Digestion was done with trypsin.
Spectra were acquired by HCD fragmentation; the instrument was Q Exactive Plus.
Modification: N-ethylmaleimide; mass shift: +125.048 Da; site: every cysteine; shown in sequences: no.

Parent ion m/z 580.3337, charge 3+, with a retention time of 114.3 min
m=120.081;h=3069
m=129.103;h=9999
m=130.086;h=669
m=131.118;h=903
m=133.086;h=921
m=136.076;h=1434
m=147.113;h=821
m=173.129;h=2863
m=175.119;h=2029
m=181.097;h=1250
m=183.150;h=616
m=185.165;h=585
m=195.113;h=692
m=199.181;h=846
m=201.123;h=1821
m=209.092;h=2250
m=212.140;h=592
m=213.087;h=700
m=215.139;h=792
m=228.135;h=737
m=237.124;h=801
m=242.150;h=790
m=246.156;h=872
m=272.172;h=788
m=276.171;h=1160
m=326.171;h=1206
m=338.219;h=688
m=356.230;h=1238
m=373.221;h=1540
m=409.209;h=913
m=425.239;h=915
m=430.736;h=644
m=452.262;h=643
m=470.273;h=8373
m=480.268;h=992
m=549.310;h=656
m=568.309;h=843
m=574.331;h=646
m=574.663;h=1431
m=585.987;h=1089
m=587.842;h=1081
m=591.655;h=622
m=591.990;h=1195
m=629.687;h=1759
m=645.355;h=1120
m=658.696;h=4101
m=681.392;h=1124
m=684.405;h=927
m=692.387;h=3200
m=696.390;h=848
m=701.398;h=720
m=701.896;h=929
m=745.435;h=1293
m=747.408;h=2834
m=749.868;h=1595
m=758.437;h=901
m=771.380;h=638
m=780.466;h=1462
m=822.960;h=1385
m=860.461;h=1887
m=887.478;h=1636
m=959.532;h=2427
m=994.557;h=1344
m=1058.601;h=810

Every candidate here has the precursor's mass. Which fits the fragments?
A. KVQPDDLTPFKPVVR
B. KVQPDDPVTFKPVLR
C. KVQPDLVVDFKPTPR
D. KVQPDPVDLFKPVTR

KVQPDLVVDFKPTPR, listed as C.

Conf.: 0.99
Peak annotations: 175.119 y1, 272.172 y2, 373.221 y3, 470.273 y4, 745.435 y6, 860.461 y7, 430.736 y7++, 959.532 y8, 480.268 y8++, 1058.601 y9, 692.387 y12++, 356.230 b3, 568.309 b5, 681.392 b6, 780.466 b7, 994.557 b9, 452.262 y4-H2O, 747.408 y13-H2O++, 338.219 b3-H2O, 574.331 precursor-H2O+++, 574.663 precursor-NH3+++, 213.087 internal-PD, 228.135 internal-VQ, 276.171 internal-FK, 326.171 internal-PDL, 425.239 internal-PDLV, 120.081 Imm-F